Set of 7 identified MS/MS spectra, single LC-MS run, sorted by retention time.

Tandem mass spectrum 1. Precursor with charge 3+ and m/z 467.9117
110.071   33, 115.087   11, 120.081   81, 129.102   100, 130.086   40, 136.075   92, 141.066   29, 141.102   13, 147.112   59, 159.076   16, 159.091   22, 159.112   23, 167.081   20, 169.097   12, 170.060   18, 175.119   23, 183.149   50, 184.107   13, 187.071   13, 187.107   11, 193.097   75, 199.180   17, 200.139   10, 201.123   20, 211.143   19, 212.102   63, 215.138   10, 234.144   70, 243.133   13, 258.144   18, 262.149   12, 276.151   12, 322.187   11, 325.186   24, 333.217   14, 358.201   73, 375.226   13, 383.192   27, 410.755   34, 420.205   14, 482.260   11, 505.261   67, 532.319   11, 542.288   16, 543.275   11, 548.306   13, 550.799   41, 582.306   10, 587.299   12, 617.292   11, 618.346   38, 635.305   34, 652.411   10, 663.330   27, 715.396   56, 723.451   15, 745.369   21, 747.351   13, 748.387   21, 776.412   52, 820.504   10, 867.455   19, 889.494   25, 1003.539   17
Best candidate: VSDPNILDKADSK - firm, 99%
PTMs: none
Error: -1.0 ppm
Protein's organism: Mytilus edulis
Measured neutral mass: 1400.713 Da
Assignments:
129.10 y1-H2O
234.14 y2
147.11 y1
776.41 y7
550.80 y10²⁺
130.09 y1-NH3
663.33 y6
889.49 y8
325.19 internal-PNI
159.11 a2
1003.54 y9
542.29 y10-NH3²⁺
420.21 y4
548.31 y5
169.10 b2-H2O
187.11 b2

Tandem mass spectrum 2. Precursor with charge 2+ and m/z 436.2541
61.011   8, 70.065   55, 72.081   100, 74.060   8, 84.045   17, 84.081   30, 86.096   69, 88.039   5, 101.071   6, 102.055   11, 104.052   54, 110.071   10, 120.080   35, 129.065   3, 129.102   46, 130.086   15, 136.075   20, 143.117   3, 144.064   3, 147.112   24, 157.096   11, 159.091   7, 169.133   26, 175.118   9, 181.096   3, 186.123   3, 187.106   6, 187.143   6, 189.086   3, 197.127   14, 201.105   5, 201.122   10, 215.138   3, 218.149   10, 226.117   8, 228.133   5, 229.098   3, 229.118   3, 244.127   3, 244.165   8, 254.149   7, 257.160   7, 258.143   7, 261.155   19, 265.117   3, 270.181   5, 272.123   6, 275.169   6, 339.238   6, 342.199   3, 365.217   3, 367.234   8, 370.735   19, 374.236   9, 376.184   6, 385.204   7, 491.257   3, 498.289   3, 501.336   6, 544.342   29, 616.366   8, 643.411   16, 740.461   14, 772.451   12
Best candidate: MPVGLLNK - good, 90%
PTMs: none
Error: -6.9 ppm
Measured neutral mass: 870.494 Da
Assignments:
72.08 imm V
86.10 imm L/I
70.07 imm P
104.05 imm M
129.10 y1-H2O
84.08 imm K-NH3
544.34 y5
169.13 internal-PV-CO
147.11 y1
261.16 y2
370.74 y7²⁺
643.41 y6
130.09 y1-NH3
740.46 y7
197.13 internal-PV
157.10 internal-VG
374.24 y3
367.23 internal-PVGL
244.17 y4²⁺
254.15 internal-PVG
201.11 a2
228.13 internal-LN
270.18 internal-VGL
244.13 y2-NH3
229.10 b2

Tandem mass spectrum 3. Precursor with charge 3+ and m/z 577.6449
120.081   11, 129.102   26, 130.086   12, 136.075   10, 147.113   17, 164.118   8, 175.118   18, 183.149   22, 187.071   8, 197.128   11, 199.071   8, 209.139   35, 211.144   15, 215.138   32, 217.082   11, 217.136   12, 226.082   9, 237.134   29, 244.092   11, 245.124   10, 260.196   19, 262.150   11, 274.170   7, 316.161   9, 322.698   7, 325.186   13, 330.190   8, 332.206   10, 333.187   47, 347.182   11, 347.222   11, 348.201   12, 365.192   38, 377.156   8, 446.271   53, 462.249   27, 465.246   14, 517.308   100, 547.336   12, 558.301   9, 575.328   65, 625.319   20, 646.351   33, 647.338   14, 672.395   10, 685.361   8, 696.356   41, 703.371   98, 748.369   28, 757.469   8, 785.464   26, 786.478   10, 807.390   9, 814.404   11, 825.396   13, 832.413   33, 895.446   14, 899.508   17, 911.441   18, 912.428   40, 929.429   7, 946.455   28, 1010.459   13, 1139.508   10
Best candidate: LNHPLPLNEGEALASR - firm, 99%
PTMs: none
Error: +1.0 ppm
Protein's organism: Mytilus edulis
Measured neutral mass: 1729.913 Da
Assignments:
517.31 y5
703.37 y7
575.33 b5
446.27 y4
333.19 y3
365.19 b3
832.41 y8
646.35 y6
946.46 y9
462.25 b4
785.46 b7
183.15 internal-PL-CO
175.12 y1
899.51 b8
211.14 internal-PL
325.19 internal-PLN
547.34 a5
348.20 internal-HPL
244.09 internal-NE
262.15 y2
814.40 y8-H2O
347.18 b3-H2O
245.12 y2-NH3
558.30 b5-NH3
226.08 internal-NE-H2O
316.16 y3-NH3
187.07 internal-EG
685.36 y7-H2O
757.47 a7
929.43 y9-NH3

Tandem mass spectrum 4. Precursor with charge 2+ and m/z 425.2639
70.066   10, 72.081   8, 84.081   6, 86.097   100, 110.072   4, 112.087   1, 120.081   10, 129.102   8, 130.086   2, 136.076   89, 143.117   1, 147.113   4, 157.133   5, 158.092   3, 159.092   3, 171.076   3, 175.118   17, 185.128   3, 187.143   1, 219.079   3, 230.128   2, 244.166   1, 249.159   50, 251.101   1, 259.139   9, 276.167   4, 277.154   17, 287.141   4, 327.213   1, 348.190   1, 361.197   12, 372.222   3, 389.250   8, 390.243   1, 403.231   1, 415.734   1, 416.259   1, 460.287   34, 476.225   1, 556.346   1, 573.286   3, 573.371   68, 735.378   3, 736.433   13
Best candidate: LYLAITR - firm, 99%
PTMs: none
Error: +1.5 ppm
Protein's organism: Mytilus edulis
Measured neutral mass: 848.513 Da
Assignments:
86.10 imm L/I
136.08 imm Y
573.37 y5
249.16 a2
460.29 y4
277.15 b2
175.12 y1
736.43 y6
259.14 y2-NH3
389.25 y3
157.13 internal-LA-CO
276.17 y2
158.09 y1-NH3
185.13 internal-LA
348.19 internal-YLA
416.26 p-H2O²⁺
556.35 b5-H2O
112.09 imm R-NH3

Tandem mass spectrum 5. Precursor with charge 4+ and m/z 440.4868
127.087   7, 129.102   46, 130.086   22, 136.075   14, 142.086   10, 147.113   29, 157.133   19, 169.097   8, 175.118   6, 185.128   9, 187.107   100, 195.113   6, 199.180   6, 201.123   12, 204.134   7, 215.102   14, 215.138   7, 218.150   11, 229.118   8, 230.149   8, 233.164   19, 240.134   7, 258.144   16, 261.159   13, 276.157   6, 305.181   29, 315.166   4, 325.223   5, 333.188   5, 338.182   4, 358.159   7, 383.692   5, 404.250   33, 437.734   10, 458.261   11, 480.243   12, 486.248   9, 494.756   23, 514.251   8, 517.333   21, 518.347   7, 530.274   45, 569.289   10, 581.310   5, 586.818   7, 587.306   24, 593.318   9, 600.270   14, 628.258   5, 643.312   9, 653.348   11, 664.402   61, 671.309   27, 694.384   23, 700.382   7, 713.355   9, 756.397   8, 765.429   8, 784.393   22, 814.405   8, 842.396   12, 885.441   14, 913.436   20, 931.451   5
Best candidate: TKLDELANAREELEK - firm, 99%
PTMs: none
Error: +1.2 ppm
Protein's organism: Mytilus edulis
Measured neutral mass: 1757.918 Da
Assignments:
129.10 y1-H2O
530.27 y9²⁺
147.11 y1
587.31 b5
494.76 y8²⁺
130.09 y1-NH3
258.14 y2-H2O
458.26 b4
437.73 y7²⁺
569.29 b5-H2O
486.25 y8-NH3²⁺
230.15 b2
358.16 internal-LDE
586.82 y10²⁺
700.38 b6
276.16 y2
325.22 b3-H2O

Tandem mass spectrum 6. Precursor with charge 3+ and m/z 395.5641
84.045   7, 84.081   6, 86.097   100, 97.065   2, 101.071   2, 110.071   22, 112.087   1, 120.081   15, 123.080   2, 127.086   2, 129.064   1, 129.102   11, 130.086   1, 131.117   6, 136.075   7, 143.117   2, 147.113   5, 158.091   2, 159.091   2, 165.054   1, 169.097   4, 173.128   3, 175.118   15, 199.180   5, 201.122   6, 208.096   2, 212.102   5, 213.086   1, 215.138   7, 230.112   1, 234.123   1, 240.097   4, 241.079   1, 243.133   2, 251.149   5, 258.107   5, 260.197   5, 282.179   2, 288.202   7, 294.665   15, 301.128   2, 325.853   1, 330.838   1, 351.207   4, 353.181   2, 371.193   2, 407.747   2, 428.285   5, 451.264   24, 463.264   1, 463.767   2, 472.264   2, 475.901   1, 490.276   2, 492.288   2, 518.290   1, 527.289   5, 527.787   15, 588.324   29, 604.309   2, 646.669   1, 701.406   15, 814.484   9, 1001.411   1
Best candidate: ELQLLDAARR - good, 95%
PTMs: none
Error: +2.7 ppm
Protein's organism: Mytilus edulis
Measured neutral mass: 1183.670 Da
Assignments:
86.10 imm L/I
588.32 y5
175.12 y1
294.67 y5²⁺
701.41 y6
814.48 y7
215.14 a2
84.05 imm E-H2O
258.11 internal-DAA
351.21 y6²⁺
353.18 b3-H2O
243.13 b2
101.07 imm Q
158.09 y1-NH3
371.19 b3
407.75 y7²⁺
463.26 y8-NH3²⁺
112.09 imm R-NH3

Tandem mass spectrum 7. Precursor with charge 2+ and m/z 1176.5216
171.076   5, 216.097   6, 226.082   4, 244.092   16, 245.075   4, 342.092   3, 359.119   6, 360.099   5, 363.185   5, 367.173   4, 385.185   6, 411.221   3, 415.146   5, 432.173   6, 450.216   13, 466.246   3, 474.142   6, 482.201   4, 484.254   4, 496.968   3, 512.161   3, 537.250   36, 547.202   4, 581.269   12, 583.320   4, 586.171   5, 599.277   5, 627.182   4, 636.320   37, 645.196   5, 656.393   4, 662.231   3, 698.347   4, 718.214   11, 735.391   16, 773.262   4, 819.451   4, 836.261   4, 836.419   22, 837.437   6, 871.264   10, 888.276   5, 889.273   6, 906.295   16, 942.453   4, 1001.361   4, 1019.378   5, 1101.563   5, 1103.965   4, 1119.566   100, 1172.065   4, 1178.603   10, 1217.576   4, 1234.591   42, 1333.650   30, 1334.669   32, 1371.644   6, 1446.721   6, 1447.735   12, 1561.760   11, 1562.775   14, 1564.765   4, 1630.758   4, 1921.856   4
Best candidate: STNEDDEDIVDPWTVVSSSEK - firm, 99%
PTMs: none
Error: -0.1 ppm
Protein's organism: Mytilus edulis
Measured neutral mass: 2351.029 Da
Assignments:
1119.57 y10
1234.59 y11
636.32 y6
537.25 y5
1333.65 y12
836.42 y8
906.30 b8
244.09 internal-NE
735.39 y7
1562.78 y14 isotope
450.22 y4
1561.76 y14
1446.72 y13
889.27 b8-NH3
216.10 internal-TN
359.12 internal-NED
432.17 b4
385.19 internal-PWT
474.14 internal-NEDD
888.28 b8-H2O
171.08 b2-H2O
1101.56 y10-H2O
1019.38 b9
363.19 y3
415.15 b4-NH3
645.20 b6-NH3
547.20 b5
773.26 b7-H2O
484.25 internal-PWTV
1217.58 y11-NH3
1001.36 b9-H2O
226.08 internal-NE-H2O
583.32 internal-PWTVV
245.08 internal-ED
367.17 internal-PWT-H2O
662.23 b6

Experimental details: The sample originates from Mytilus edulis. Sample details: material: digestive gland mitochondria; extract: phosphoprotein enrichment; treatment: hypoxia-reoxygenation (10 min anoxia, 15 min reoxygenation). The digesting enzyme was trypsin. Instrument of acquisition: Q Exactive.